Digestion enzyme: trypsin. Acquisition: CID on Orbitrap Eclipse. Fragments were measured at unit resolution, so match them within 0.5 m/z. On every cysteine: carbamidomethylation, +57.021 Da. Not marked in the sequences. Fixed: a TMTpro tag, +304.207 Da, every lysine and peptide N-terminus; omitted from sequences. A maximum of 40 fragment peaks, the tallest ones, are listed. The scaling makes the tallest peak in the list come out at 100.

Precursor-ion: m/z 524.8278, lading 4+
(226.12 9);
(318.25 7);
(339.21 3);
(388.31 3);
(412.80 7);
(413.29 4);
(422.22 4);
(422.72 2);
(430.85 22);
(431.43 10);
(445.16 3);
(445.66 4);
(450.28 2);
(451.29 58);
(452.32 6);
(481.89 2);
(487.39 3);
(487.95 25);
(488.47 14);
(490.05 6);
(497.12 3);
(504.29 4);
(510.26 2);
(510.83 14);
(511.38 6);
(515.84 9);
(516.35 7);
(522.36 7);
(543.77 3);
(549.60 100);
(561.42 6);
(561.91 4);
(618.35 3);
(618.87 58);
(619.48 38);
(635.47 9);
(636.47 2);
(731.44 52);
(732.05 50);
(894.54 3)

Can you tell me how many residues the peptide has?
Length: 11 residues.

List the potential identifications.
1) SKPVTDPQLAK (secure)

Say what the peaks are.
y1²⁺ (226.12), y3²⁺ (318.25), b2²⁺ (412.80), y5²⁺ (430.85), y1 (451.29), y1+i (452.32), y6²⁺ (488.47), y2-H2O (504.29), b4²⁺ (510.83), y2 (522.36), b5²⁺ (561.42), b6²⁺ (618.87), y3 (635.47), y3+i (636.47), b8²⁺ (731.44)

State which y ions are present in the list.
y1, y2, y3, y5 and y6.

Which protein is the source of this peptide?
Putative penicillin acylase (KY5_1558c, A0A291Q500), residues 747 to 757.